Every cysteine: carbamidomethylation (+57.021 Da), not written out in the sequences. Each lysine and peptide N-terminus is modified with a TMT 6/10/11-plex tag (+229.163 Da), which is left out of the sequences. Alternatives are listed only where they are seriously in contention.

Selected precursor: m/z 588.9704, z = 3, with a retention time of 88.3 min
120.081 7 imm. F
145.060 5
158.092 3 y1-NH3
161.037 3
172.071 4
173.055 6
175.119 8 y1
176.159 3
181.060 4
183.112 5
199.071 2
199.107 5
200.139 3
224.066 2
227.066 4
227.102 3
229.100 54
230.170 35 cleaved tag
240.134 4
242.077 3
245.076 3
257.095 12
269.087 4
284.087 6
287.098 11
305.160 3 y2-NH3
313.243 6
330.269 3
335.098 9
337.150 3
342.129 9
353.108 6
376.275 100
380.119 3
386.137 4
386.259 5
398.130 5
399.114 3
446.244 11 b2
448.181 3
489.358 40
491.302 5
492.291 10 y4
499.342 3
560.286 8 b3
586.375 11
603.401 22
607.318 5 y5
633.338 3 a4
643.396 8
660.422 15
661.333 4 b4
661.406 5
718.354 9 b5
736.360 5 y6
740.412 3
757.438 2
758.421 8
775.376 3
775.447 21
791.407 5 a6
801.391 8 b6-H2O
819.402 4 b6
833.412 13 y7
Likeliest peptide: TDNTGTLPEDVAFR - almost certain
PTMs: only the fixed ones | Elemental formula: C73[13C]4H122N19[15N]O27 | Calculated monoisotopic mass: 1763.8893 Da | Error: +0.0 ppm | Share of listed intensity explained: 24% | Bond coverage: 10 of 13 | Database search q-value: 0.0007 | Taxon: Homo sapiens

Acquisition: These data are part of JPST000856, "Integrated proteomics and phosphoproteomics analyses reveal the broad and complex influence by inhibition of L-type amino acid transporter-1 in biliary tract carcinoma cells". The biological source of the sample is Homo sapiens. Proteins were proteolysed with trypsin. Mass spectrometer used: Q Exactive.